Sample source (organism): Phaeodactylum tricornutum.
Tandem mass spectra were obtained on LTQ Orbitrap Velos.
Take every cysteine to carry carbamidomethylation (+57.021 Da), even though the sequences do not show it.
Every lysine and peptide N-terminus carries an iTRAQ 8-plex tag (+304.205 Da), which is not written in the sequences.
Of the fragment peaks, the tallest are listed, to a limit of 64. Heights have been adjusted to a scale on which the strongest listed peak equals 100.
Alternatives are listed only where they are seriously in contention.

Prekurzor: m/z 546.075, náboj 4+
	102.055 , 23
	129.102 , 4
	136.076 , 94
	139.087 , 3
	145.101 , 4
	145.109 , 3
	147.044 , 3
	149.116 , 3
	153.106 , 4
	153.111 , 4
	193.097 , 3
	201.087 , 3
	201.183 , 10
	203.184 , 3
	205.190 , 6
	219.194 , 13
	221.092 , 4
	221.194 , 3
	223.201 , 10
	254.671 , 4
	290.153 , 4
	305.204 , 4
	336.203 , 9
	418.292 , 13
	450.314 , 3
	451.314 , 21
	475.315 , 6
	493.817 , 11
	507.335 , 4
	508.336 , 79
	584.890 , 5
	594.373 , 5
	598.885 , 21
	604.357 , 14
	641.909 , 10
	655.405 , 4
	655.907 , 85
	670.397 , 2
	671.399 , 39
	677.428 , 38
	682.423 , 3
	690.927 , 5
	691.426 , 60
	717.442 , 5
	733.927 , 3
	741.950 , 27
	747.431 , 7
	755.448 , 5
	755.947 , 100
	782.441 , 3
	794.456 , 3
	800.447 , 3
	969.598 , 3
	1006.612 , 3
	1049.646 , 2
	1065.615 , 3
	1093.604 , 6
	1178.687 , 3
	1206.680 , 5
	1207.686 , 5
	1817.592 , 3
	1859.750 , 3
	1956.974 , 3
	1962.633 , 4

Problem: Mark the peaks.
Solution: y1 +K (451.314) | y2 +G (508.336) | y2++ (254.671) | y3 +Y (671.399) | y3++ (336.203) | y4 +E (800.447) | b1 +L (418.292) | b2 +G (475.315) | b3 +E (604.357) | b4 +L (717.442) | b6++ +LR (493.817) | b8++ +PL (598.885) | b9++ +N (655.907) | b10++ +A (691.426) | b11++ +E (755.947) | y4-H2O (782.441) | b6-NH3 (969.598) | b10-H2O++ (682.423) | b11-NH3++ (747.431) | internal YG-CO (193.097) | internal AE (201.087) | internal YG (221.092) | immonium E (102.055) | immonium Y (136.076)

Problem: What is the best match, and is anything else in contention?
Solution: LGELLRPLNAEYGK (99%)